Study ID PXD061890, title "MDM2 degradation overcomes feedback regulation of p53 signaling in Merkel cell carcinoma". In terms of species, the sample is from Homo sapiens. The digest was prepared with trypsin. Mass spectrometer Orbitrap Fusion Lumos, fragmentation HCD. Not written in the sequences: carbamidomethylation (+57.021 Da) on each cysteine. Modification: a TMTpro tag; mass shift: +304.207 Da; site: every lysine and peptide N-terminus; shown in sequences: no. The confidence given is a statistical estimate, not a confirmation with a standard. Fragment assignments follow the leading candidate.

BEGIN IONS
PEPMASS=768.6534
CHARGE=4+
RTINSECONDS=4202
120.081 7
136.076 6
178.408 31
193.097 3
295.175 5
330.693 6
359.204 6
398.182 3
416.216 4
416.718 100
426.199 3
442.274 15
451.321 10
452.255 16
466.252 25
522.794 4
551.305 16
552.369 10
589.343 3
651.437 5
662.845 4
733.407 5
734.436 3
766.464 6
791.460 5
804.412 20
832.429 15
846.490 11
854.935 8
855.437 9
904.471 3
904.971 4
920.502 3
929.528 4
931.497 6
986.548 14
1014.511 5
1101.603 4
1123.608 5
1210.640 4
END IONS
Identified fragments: {"y1 +K": 451.321, "y2 +T": 552.369, "y3 +V": 651.437, "y4 +D": 766.464, "y5 +Y": 929.528, "y6 +G": 986.548, "y7 +H": 1123.608, "y8 +S": 1210.640, "y9++ +N": 662.845, "y11++ +PW": 804.412, "y12++ +T": 854.935, "y13++ +V": 904.471, "y15++ +GY": 1014.511, "b1 +H": 442.274, "b2 +F": 589.343, "b2++": 295.175, "b3++ +A": 330.693, "b4++ +G": 359.204, "b5 +D": 832.429, "b5++": 416.718, "b6 +V": 931.497, "b6++": 466.252, "b7++ +L": 522.794, "b8 +G": 1101.603, "b8++": 551.305, "int(PWN)": 398.182, "imm(F)": 120.081, "imm(Y)": 136.076, "y12++ isotope": 855.437, "y13++ isotope": 904.971}
Peptide: HFAGDVLGYVTPWNSHGYDVTK
Match confidence: firm, 99%
Molecular formula: C130[13C]14H209N31[15N]4O39
Theoretical neutral mass: 3070.5798 Da
Explained intensity: 80%
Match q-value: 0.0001
Order not shown by the fragments: P12-W13